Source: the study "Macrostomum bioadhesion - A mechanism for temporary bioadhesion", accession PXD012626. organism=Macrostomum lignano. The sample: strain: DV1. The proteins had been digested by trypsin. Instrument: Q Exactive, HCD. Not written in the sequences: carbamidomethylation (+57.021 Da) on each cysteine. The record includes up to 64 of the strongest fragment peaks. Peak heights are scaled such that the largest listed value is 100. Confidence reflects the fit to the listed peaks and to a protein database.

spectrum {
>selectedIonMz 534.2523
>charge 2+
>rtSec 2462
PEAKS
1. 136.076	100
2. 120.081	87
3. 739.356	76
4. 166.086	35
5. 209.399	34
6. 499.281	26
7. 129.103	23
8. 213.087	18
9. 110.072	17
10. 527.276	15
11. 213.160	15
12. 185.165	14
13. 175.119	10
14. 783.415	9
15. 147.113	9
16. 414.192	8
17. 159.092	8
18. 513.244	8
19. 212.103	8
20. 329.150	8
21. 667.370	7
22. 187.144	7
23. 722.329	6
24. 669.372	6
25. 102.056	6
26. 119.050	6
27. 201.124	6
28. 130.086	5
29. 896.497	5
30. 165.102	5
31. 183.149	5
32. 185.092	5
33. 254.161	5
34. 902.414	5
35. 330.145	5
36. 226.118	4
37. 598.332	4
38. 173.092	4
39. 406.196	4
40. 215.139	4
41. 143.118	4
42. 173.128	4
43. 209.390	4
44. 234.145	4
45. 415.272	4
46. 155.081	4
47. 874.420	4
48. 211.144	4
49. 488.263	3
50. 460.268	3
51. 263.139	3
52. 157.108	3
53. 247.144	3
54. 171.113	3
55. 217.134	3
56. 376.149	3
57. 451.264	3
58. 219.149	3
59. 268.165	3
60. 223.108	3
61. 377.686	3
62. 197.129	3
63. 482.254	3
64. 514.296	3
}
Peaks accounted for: [(120.08, "imm F"), (136.08, "imm Y"), (166.09, "y1"), (183.15, "int. IP-CO"), (185.09, "int. PD-CO"), (211.14, "int. IP"), (213.09, "int. PD"), (254.16, "b2"), (329.15, "y2"), (376.15, "int. PDY"), (414.19, "b3"), (499.28, "a4"), (527.28, "b4"), (722.33, "b6-NH3"), (739.36, "b6"), (874.42, "a7"), (902.41, "b7")]
Top candidate: RPCIPDYF (good, 95%)
Modifications: only the fixed ones | Monoisotopic mass: 1066.4906 Da | Precursor mass error: -0.5 ppm | Explained intensity: 57% | Bonds covered: 5 of 7 | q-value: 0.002 | Stretches of unproven order: R1-P2, P5-D6